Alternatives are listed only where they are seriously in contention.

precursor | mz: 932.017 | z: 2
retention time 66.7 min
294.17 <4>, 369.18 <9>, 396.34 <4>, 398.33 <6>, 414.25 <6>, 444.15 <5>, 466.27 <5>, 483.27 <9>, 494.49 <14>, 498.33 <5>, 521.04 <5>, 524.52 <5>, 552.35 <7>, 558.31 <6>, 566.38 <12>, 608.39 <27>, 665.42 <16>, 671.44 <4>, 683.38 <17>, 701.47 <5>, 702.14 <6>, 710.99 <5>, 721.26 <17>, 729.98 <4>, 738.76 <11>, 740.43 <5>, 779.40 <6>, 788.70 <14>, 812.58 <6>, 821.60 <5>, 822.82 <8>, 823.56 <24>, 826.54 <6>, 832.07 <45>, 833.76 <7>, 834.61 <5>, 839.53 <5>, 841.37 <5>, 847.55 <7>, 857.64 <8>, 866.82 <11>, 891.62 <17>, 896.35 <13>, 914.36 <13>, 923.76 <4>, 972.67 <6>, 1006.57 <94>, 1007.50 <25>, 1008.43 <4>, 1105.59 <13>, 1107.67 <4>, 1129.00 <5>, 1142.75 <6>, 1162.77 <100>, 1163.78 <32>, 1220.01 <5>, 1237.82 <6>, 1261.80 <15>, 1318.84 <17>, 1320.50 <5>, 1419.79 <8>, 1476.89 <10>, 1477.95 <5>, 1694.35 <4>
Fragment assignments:
* 294.17 = y2 +FK
* 494.49 = y4 +SI
* 608.39 = y5 +N
* 834.61 = y7 +II
* 891.62 = y8 +G
* 1006.57 = y9 +N(+0.98)
* 1105.59 = y10 +V
* 1162.77 = y11 +G
* 1261.80 = y12 +V
* 1318.84 = y13 +G
* 1419.79 = y14 +T
* 1476.89 = y15 +G
* 788.70 = y16^2 +V
* 832.07 = y17^2 +S
* 701.47 = b8
* 857.64 = b10 +GV
* 972.67 = b11 +N(+0.98)
* 1142.75 = b13 +GI
* 729.98 = y15-H2O^2
* 369.18 = b4-H2O
* 683.38 = b8-H2O
* 740.43 = b9-H2O
* 839.53 = b10-H2O
* 1237.82 = b14-H2O
* 1007.50 = y9 M+1
* 1163.78 = y11 M+1
* 1477.95 = y15 M+1
Proposed peptide: SISVGTGVGVN(+0.98)GIINSIFK
Assignment confidence: 0.99
Theoretical neutral mass: 1862.0149 Da; Bond coverage: 15 of 18

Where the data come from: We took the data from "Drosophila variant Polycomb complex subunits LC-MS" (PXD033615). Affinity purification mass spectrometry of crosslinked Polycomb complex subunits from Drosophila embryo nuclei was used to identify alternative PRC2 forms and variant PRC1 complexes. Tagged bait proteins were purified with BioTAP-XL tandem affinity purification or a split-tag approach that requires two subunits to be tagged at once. The sample: organism: Drosophila melanogaster; material: embryo nuclear extract; time: 12 to 24 h embryos; treatment: bait Pcl; genotype: BioTAP-tagged transgenic line; method: BioTAP-XL affinity purification. enzyme=trypsin. The fragments were produced by CID. Fragment masses are of low resolution, good to about 0.5 m/z.